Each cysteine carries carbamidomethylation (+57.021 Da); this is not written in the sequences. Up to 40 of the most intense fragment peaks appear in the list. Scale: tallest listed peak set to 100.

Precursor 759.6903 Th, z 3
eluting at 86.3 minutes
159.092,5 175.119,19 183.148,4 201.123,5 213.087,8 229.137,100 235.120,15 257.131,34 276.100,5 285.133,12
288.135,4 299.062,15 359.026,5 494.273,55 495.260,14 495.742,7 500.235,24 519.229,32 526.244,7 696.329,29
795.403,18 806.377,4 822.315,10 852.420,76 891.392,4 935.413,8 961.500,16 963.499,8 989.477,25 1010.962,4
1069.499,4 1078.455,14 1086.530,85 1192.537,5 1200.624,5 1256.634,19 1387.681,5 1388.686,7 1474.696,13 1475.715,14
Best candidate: [Delta:H(2)C(2)]-VMFDFHSMGLPHGVSDAFTR (confidence 0.85) / something else (confidence 0.15)
PTMs: an acetaldehyde adduct on the N-terminus
Share of listed intensity explained: 78%
Cleavages seen: 14 of 19
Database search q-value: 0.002
Measured neutral mass: 2276.049 Da
Order taken from the database: V1-M2, F3-D4, S15-D16, A17-T19
Peak labels: [(175.12, "y1"), (494.27, "y4"), (696.33, "y6"), (795.40, "y7"), (852.42, "y8"), (989.48, "y9"), (1086.53, "y10"), (1256.63, "y12"), (1387.68, "y13"), (1474.70, "y14"), (806.38, "y15^2"), (1010.96, "y18^2"), (257.13, "b2"), (519.23, "b4"), (1078.46, "b9"), (1069.50, "y10-NH3"), (229.14, "a2"), (235.12, "int PH"), (276.10, "int SMG"), (285.13, "int FH"), (1388.69, "y13+i")]

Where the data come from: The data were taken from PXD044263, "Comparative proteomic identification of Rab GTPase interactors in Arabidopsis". This one is from Arabidopsis thaliana. Conditions of this sample: strain: Col-0; material: roots; treatment: naphthyl acetic acid; dose: 5 µM; time: 3 days after treatment (17 days growth); medium: 0.3x Murashige and Skoog, 1% sucrose, liquid; extract: anti-GFP co-immunoprecipitation of crosslinked microsomes. Enzyme: trypsin. The instrument in this experiment was Q Exactive.